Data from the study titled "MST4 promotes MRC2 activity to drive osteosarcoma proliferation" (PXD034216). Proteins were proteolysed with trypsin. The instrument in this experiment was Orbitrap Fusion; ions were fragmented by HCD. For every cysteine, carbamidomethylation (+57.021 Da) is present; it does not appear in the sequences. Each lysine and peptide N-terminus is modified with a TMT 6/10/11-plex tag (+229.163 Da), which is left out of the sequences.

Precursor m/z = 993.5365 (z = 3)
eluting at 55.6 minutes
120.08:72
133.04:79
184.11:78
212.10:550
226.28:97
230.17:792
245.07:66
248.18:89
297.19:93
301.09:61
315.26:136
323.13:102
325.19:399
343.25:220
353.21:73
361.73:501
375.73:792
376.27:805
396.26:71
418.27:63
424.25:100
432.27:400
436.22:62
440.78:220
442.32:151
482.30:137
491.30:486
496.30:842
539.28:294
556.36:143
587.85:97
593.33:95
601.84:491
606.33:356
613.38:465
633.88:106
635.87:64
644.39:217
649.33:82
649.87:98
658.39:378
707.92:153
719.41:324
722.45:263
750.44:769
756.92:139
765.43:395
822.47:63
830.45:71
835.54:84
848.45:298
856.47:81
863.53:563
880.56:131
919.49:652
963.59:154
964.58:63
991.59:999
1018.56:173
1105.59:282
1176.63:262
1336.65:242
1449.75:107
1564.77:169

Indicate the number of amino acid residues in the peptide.
23 amino acid residues.

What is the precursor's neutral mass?
2977.588 Da, calculated as (m/z − 1.00728) × 3.

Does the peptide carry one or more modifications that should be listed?
None to report.

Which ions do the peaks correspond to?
{"376.27": "y1 +K", "491.30": "y2 +D", "606.33": "y3 +D", "719.41": "y4 +L", "848.45": "y5 +E", "919.49": "y6 +A", "1018.56": "y7 +V", "1105.59": "y8 +S", "1176.63": "y9 +A", "1336.65": "y10 +C", "1449.75": "y11 +L", "1564.77": "y12 +D", "343.25": "b1 +I", "442.32": "b2 +V", "556.36": "b3 +N", "613.38": "b4 +G", "750.44": "b5 +H", "375.73": "b5^2+", "863.53": "b6 +L", "432.27": "b6^2+", "991.59": "b7 +Q", "496.30": "b7^2+", "601.84": "b9^2+ +PN", "658.39": "b10^2+ +L", "707.92": "b11^2+ +V", "765.43": "b12^2+ +D", "830.45": "y5-H2O", "593.33": "b9-NH3^2+", "649.87": "b10-NH3^2+", "756.92": "b12-NH3^2+", "315.26": "a1", "722.45": "a5", "835.54": "a6", "963.59": "a7", "184.11": "internal PN-CO", "212.10": "internal PN", "325.19": "internal PNL", "424.25": "internal PNLV", "539.28": "internal PNLVD", "133.04": "imm(C(cam))", "230.17": "tag ion"}

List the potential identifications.
IVNGHLQPNLVDLCASVAELDDK, 0.99

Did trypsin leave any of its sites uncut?
Zero missed sites.

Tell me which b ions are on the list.
b1, b2, b3, b4, b5, b6, b7, b9, b10, b11 and b12.